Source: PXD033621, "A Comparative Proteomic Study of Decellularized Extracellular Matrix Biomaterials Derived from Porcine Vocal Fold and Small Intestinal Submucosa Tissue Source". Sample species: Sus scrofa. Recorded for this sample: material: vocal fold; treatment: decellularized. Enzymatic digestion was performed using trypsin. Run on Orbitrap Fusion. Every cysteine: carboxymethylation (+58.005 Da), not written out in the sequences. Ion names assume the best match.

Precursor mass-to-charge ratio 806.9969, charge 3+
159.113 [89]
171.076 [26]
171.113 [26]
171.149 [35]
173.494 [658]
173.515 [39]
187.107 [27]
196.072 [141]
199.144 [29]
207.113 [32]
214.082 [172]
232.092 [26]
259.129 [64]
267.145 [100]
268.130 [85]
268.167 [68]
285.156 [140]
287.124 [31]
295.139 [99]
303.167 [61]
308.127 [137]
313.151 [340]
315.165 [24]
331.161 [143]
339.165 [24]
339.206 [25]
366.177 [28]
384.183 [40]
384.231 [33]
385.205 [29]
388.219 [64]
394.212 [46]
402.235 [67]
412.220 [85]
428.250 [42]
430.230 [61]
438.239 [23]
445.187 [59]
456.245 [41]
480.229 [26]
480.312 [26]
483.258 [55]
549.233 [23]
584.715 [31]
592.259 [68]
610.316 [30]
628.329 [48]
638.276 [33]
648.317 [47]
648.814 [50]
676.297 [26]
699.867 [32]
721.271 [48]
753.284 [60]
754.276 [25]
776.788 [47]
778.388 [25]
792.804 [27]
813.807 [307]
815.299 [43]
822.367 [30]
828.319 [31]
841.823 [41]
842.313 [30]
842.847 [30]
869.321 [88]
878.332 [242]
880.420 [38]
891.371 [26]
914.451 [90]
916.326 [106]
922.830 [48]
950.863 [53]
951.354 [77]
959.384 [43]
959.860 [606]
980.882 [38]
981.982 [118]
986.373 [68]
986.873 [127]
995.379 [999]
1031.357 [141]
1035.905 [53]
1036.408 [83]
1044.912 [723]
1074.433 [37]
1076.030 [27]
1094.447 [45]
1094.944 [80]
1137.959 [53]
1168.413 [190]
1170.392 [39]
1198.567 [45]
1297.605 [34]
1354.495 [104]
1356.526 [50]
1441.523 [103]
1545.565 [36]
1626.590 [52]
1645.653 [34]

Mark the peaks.
y2 308.127 | y3 445.187 | y4 592.259 | y5 753.284 | y6 916.326 | y7 1031.357 | y8 1168.413 | y8++ 584.715 | y9 1354.495 | y10 1441.523 | y10++ 721.271 | y12 1626.590 | y12++ 813.807 | y13++ 878.332 | y14++ 959.860 | y15++ 995.379 | y16++ 1044.912 | y17++ 1094.447 | y18++ 1137.959 | b3 232.092 | b4 331.161 | b5 430.230 | y11-NH3++ 776.788 | y13-H2O++ 869.321 | y14-H2O++ 950.863 | y14-NH3++ 951.354 | y15-H2O++ 986.373 | y15-NH3++ 986.873 | y16-H2O++ 1035.905 | y16-NH3++ 1036.408 | b3-H2O 214.082 | b4-H2O 313.151 | b5-H2O 412.220 | b6-H2O 483.258 | a4 303.167 | a5 402.235 | SV-CO internal 159.113 | VA internal 171.113 | VV-CO internal 171.149 | SV internal 187.107 | VV internal 199.144 | y17++ iso1 1094.944

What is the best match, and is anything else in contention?
GSSVVAYEGQSWHDYCFHCK, probability 99%